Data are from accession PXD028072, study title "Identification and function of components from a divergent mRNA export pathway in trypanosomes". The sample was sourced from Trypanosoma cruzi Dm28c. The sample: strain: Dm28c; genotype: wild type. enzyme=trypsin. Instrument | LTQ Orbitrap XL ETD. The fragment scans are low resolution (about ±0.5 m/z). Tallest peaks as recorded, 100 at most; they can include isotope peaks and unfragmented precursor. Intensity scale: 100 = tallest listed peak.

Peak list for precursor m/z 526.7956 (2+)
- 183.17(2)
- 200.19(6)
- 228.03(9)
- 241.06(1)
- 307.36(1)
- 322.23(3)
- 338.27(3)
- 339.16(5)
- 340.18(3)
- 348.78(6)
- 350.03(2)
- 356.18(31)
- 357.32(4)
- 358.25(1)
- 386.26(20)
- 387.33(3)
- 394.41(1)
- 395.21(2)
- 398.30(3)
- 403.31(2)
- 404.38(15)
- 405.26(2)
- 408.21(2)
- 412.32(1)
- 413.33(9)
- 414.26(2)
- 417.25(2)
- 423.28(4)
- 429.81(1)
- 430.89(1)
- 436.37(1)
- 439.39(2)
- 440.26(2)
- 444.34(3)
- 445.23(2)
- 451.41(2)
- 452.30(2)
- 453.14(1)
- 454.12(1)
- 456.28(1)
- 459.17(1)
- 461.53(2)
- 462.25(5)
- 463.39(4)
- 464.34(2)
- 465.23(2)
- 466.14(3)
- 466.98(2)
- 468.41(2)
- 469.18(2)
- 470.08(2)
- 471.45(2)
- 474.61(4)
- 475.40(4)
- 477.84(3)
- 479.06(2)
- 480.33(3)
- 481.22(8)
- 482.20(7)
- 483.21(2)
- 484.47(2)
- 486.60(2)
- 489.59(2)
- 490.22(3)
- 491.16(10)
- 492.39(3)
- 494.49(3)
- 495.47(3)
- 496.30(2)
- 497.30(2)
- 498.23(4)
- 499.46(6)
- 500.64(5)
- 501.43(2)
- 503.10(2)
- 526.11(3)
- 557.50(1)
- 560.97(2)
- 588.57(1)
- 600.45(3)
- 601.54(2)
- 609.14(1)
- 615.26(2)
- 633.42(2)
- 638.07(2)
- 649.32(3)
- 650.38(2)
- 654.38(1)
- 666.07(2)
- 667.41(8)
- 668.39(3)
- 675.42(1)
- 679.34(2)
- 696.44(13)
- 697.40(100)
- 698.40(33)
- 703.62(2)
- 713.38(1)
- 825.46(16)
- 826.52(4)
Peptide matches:
1. NLQPTLPNR 99%
Calculated mass: 1051.5774 Da; Mass error: -0.8 ppm; Matched intensity: 56%; Bond coverage: 4 of 8; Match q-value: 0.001; Protein match: TerD domain-containing protein (TCDM_10420, V5B2Y1); Position in protein: 631-639; Measured neutral mass: 1051.577 Da; Order taken from the database: N1-L2, T5-L6, P7-R9
Peak annotations: 386.26 (y3); 600.45 (y5); 697.40 (y6); 825.46 (y7); 413.33 (y7^2); 228.03 (b2); 356.18 (b3); 667.41 (b6); 404.38 (y7-H2O^2); 338.27 (b3-H2O); 339.16 (b3-NH3); 649.32 (b6-H2O); 200.19 (a2); 357.32 (b3 iso1); 387.33 (y3 iso1); 668.39 (b6 iso1); 698.40 (y6 iso1); 826.52 (y7 iso1)